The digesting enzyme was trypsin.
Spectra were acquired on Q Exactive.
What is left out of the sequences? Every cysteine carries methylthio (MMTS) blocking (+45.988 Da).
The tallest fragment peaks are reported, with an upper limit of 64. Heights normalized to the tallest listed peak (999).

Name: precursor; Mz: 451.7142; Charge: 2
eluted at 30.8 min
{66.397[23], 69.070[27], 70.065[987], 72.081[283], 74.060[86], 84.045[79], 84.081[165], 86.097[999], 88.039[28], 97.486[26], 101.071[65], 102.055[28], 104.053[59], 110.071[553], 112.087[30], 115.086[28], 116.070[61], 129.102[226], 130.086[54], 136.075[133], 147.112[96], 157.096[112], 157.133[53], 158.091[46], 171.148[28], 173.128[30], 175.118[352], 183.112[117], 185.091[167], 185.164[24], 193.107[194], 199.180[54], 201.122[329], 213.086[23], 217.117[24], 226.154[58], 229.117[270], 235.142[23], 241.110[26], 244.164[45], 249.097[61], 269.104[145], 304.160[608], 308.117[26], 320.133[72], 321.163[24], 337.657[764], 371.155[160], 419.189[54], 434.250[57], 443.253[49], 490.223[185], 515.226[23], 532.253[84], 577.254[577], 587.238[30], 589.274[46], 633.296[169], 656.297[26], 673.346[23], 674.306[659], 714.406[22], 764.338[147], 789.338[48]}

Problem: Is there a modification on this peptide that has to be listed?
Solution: No modification to report.

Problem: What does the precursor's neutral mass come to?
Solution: 901.414 Da, i.e. (m/z − 1.00728) × 2.

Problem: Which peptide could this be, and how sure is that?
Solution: IDPSADER
Confidence: firm

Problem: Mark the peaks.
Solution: {"y1": 175.118, "y2": 304.160, "y3": 419.189, "y4": 490.223, "y5": 577.254, "y6": 674.306, "y6²⁺": 337.657, "y7": 789.338, "b2": 229.117, "y1-NH3": 158.091, "y6-H2O": 656.297, "a2": 201.122, "internal-PS-CO": 157.096, "internal-PS": 185.091, "internal-DP": 213.086, "internal-DPSA": 371.155, "imm(P)": 70.065, "imm(E-H2O)": 84.045, "imm(L/I)": 86.097, "imm(D)": 88.039, "imm(E)": 102.055, "imm(R-NH3)": 112.087}

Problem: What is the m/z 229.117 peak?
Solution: The m/z 229.117 peak is b2, meaning the first 2 residues (ID), charge 1+.

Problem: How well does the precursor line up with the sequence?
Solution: theoretical_mz=451.7143; error=-0.3 ppm.

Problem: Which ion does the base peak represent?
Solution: That's imm(L/I) at m/z 86.097, in other words the immonium ion of leucine or isoleucine.

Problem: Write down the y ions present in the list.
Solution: y1, y2, y3, y4, y5, y6 and y7.